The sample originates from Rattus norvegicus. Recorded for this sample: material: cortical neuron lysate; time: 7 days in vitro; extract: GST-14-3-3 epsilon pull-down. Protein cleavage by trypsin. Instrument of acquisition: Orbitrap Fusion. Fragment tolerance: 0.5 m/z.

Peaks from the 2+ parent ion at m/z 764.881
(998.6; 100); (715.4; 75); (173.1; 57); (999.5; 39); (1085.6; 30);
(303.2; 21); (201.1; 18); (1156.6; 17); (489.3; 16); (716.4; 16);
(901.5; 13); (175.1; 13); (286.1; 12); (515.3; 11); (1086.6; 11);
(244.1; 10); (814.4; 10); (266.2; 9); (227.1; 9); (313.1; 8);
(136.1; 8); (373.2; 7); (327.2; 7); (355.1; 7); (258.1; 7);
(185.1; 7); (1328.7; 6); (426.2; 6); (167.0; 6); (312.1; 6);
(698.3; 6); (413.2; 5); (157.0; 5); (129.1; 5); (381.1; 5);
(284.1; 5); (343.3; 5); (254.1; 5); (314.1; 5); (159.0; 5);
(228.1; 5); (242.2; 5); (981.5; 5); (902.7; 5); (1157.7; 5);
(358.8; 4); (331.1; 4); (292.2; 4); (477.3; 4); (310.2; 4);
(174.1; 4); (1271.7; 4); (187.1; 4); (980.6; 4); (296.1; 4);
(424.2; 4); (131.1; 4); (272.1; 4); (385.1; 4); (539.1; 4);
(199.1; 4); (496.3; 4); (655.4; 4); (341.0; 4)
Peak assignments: y1 175.1 | y3 303.2 | y5 489.3 | y7 715.4 | y9 901.5 | y10 998.6 | y11 1085.6 | y12 1156.6 | y13 1271.7 | y14 1328.7 | b2 201.1 | b3 258.1 | b4 373.2 | y3-NH3 286.1 | y10-H2O 980.6 | y10-NH3 981.5 | b4-H2O 355.1 | b5-H2O 426.2 | a2 173.1 | y8 or b9 814.4 | y7 isotope 716.4 | y9 isotope 902.7 | y10 isotope 999.5 | y11 isotope 1086.6 | y12 isotope 1157.7
ID: SLGDASPSVPESVGAR
Estimated confidence: almost certain, 99%
Molecular formula: C63H105N19O25
Monoisotopic mass: 1527.7529 Da
Share of listed intensity explained: 71%
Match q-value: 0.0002
Observed mass: 1527.747 Da
Residues whose order the peaks leave open: S1-L2, S8-V9, P10-E11, S12-V13, G14-A15